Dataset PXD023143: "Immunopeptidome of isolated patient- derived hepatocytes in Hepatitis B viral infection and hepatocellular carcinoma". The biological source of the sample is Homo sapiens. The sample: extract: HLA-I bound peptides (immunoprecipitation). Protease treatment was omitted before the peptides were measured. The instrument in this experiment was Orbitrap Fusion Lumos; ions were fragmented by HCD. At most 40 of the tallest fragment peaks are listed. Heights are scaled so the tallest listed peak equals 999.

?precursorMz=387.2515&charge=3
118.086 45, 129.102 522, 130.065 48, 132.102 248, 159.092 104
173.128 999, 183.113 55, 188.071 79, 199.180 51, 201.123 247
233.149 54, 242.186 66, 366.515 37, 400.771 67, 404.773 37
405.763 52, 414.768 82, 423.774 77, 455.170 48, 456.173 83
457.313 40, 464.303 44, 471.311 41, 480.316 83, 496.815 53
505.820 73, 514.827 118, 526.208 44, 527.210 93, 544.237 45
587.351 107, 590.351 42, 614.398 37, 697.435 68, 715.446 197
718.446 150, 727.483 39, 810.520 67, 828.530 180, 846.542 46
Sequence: SLIKKGKATTI [confident, 99%]
Chemical formula: C52H98N14O15
Calculated monoisotopic mass: 1158.7336 Da
Bond coverage: 6 of 10
Protein match: Carbamoyl-phosphate synthase [ammonia], mitochondrial (CPS1, P31327)
Species: Homo sapiens
Measured neutral mass: 1158.733 Da
Stretches of unproven order: S1-L2, G6-T9
Annotated peaks: 173.13 is a2 | 132.10 is y1 | 201.12 is b2 | 828.53 is y8-H2O | 718.45 is y7 | 514.83 is b10 2+ | 480.32 is y9 2+ | 414.77 is y8-H2O 2+ | 423.77 is y8 2+ | 505.82 is b10-H2O 2+ | 242.19 is int IK | 183.11 is b2-H2O | 233.15 is y2 | 846.54 is y8 | 464.30 is b9 2+ | 590.35 is y6 | 471.31 is y9-H2O 2+ | 404.77 is b8-H2O 2+